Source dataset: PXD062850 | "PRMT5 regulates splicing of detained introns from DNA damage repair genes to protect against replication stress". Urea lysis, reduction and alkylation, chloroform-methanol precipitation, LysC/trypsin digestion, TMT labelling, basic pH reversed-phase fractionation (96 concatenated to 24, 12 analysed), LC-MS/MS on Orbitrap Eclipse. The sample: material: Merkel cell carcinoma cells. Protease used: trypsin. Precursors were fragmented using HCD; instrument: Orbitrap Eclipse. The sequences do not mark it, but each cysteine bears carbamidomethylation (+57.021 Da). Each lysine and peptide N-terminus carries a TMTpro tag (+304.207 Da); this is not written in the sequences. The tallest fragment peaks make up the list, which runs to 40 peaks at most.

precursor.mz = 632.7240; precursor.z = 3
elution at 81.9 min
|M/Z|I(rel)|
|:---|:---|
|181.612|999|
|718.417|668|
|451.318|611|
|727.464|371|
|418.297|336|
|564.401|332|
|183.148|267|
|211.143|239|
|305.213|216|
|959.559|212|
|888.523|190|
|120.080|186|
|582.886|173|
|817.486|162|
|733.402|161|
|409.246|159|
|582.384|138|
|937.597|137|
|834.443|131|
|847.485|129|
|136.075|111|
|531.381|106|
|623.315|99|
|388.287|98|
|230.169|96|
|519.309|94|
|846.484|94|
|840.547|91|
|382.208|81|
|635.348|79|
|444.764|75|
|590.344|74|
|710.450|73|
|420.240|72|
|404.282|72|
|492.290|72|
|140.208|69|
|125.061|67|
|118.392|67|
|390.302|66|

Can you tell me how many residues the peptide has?
Length: 11 residues.

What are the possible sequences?
- LWNVAAPLYLK	firm

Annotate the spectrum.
{"136.075": "immonium Y", "183.148": "internal PL-CO", "211.143": "internal PL", "305.213": "whole tag", "390.302": "a1", "418.297": "b1", "451.318": "y1", "564.401": "y2", "718.417": "b3", "727.464": "y3", "817.486": "b4", "840.547": "y4", "888.523": "b5", "937.597": "y5", "959.559": "b6"}

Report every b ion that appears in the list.
b1, b3, b4, b5 and b6.

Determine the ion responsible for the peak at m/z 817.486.
m/z 817.486 is identified as b4, representing the first 4 residues (LWNV), charge 1+.